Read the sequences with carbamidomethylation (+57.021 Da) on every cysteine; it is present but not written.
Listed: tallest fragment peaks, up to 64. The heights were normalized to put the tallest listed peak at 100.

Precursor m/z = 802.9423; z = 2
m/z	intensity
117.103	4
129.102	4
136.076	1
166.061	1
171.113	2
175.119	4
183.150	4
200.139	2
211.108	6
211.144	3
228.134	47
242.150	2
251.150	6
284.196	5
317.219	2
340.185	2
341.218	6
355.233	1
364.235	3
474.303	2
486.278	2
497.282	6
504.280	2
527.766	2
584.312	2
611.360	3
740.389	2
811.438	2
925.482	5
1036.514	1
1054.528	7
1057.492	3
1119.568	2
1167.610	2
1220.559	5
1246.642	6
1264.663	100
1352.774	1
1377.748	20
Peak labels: 175.119 (y(1)) | 474.303 (y(4)) | 611.360 (y(5)) | 811.438 (y(7)) | 925.482 (y(8)) | 1054.528 (y(9)) | 527.766 (y(9)++) | 1167.610 (y(10)) | 584.312 (y(10)++) | 1264.663 (y(11)) | 1377.748 (y(12)) | 228.134 (b(2)) | 341.218 (b(3)) | 1036.514 (y(9)-H2O) | 1246.642 (y(11)-H2O) | 211.108 (b(2)-NH3) | 200.139 (a(2)) | 183.150 (int(IP-CO)) | 211.144 (int(IP)) | 242.150 (int(QI)) | 340.185 (int(PIE))
Likeliest peptide: VQIPIENAEHSLVR 0.99
Modified residues: none
Elemental formula: C70H117N21O22
Calculated monoisotopic mass: 1603.8682 Da
Explained intensity: 81%
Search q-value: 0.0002
Protein: Uncharacterized protein (NEMVEDRAFT_v1g16611, A7SWX9)
Residues: 19-32
Taxon: Nematostella vectensis
Precursor neutral mass: 1603.870 Da
Residues the ladder does not order: V1-Q2, A8-E9, S11-V13

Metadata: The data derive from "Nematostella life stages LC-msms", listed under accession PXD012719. In terms of species, the sample is from Nematostella vectensis. The peptides come from proteins digested with trypsin. Measurements were performed with Q Exactive as the instrument. Fragment peaks have been charge-reduced to 1+ wherever their charge could be determined.